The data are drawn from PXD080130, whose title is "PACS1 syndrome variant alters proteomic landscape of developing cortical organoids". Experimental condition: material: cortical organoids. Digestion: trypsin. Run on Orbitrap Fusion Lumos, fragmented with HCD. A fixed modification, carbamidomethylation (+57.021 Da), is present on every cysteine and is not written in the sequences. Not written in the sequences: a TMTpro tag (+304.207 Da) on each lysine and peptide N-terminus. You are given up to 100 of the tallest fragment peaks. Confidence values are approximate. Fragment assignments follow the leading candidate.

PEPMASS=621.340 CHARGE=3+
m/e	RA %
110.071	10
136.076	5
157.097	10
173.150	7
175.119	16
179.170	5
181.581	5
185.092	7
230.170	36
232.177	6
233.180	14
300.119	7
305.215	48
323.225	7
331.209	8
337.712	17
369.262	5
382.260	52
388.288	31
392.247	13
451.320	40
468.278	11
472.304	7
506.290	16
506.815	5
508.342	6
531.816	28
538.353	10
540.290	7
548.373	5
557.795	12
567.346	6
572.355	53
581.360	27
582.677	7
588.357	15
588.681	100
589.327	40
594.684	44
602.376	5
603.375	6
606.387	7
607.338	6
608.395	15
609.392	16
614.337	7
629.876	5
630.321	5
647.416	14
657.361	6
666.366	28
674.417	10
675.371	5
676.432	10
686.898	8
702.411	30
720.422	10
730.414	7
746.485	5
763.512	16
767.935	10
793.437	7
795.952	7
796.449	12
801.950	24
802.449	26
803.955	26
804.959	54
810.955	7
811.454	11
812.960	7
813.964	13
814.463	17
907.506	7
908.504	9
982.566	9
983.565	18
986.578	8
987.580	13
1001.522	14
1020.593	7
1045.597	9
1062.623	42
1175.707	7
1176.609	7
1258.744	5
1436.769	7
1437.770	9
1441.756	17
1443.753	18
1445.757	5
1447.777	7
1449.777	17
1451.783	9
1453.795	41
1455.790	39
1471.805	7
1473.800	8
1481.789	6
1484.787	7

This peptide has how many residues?
It contains 11 residues.

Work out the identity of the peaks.
internal-PSD: 300.119
intact tag: 305.215
y4(2+): 382.260
b1: 392.247
y1: 451.320
b2: 506.290
y7(2+): 531.816
y8(2+): 588.357
precursor-98(3+): 588.681
b3-98: 589.327
y9-98(2+): 629.876
y3-17: 647.416
b10-98(2+): 657.361
y10-98(2+): 686.898
b4-98: 702.411
y4-17: 746.485
y4: 763.512
b7-98: 1001.522
y7-17: 1045.597
y7: 1062.623
y8: 1175.707
y9-98: 1258.744

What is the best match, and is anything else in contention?
SNT(ph)LPSDVGRK (99%)

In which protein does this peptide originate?
Glutamate receptor-interacting protein 1 (GRIP1, Q9Y3R0), residues 970 to 980.

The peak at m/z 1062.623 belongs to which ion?
m/z: 1062.623 | Ion: y7 | Description: the last 7 residues (PSDVGRK), charge 1+

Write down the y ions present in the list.
y1, y4, y7 and y8.

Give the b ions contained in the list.
b1 and b2.